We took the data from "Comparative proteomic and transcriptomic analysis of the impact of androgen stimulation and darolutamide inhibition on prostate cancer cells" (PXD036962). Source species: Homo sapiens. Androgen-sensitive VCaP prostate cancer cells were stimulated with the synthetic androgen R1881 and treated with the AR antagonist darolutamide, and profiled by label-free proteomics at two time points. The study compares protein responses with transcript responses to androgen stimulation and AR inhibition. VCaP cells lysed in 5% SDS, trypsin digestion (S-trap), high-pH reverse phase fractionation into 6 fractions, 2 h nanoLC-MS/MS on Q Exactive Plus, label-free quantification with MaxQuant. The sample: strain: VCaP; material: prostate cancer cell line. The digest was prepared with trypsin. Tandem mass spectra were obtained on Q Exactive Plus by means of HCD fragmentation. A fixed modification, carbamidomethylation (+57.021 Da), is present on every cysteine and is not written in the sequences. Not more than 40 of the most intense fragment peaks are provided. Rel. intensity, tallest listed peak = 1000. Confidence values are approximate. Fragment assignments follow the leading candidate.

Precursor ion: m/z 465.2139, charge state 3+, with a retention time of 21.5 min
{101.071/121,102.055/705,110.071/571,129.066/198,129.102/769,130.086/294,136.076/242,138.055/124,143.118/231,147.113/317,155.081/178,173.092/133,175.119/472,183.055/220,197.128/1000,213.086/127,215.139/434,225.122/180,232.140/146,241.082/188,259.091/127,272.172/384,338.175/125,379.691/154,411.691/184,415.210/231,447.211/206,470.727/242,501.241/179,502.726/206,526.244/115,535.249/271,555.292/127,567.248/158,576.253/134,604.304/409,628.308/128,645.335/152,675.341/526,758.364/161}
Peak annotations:
| m/z | ion |
|---|---|
| 147.113 | y_1 +K |
| 604.304 | y_5 |
| 675.341 | y_6 +A |
| 338.175 | y_6 2+ |
| 411.691 | y_7 2+ +M(ox) |
| 447.211 | y_8 2+ +A |
| 576.253 | y_10 2+ +EE |
| 129.102 | y_1-H2O |
| 130.086 | y_1-NH3 |
| 379.691 | y_7-CH4SO 2+ |
| 415.210 | y_8-CH4SO 2+ |
| 502.726 | y_9-H2O 2+ |
| 567.248 | y_10-H2O 2+ |
| 225.122 | b_2-H2O |
| 102.055 | a_1 |
| 215.139 | a_2 |
Leading candidate: ELEEAM(ox)AGERDK [99%]
Theoretical neutral mass: 1392.6191 Da
Precursor mass error: +0.5 ppm
Bonds covered: 6 of 11
Source protein: Lamin-B2 (LMNB2, Q03252)
Taxon: Homo sapiens